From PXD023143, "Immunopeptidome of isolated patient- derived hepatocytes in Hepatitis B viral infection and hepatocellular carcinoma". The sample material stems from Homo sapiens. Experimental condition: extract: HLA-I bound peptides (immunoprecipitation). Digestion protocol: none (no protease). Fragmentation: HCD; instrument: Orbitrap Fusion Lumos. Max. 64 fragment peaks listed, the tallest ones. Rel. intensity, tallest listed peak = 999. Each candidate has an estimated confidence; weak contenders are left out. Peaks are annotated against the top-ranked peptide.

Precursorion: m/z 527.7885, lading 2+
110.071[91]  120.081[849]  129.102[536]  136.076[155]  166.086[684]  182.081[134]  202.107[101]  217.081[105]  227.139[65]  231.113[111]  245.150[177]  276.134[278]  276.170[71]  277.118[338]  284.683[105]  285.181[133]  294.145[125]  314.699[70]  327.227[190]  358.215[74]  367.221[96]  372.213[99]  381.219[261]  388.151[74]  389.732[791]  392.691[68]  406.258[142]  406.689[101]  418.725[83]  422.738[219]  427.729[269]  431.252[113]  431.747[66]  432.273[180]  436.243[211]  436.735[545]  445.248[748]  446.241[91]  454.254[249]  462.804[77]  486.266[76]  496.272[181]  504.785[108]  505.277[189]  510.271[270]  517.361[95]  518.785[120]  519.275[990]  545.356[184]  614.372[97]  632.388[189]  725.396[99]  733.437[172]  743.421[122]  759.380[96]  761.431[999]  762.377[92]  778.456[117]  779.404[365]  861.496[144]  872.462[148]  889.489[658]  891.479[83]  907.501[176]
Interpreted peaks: [(120.08, "imm. F"), (166.09, "y1"), (217.08, "internal-SE"), (276.13, "y2-H2O"), (276.17, "b2"), (277.12, "y2-NH3"), (294.15, "y2"), (372.21, "b6-H2O++"), (381.22, "b6++"), (432.27, "b3"), (436.24, "b7-H2O++"), (436.74, "b7-NH3++"), (445.25, "b7++"), (454.25, "y7++"), (486.27, "internal-RISE"), (517.36, "a4"), (518.79, "precursor-H2O++"), (519.28, "precursor-NH3++"), (545.36, "b4"), (614.37, "b5-H2O"), (632.39, "b5"), (733.44, "a6"), (743.42, "b6-H2O"), (761.43, "b6"), (762.38, "y6-NH3"), (779.40, "y6"), (861.50, "a7"), (872.46, "b7-NH3"), (889.49, "b7"), (907.50, "y7")]
Candidate sequences:
1) FKRISEQF - 99%
Modified residues: none | Mass error: +1.6 ppm | Matched intensity: 64% | Backbone bonds with an ion: 7 of 7 | Stretches of unproven order: none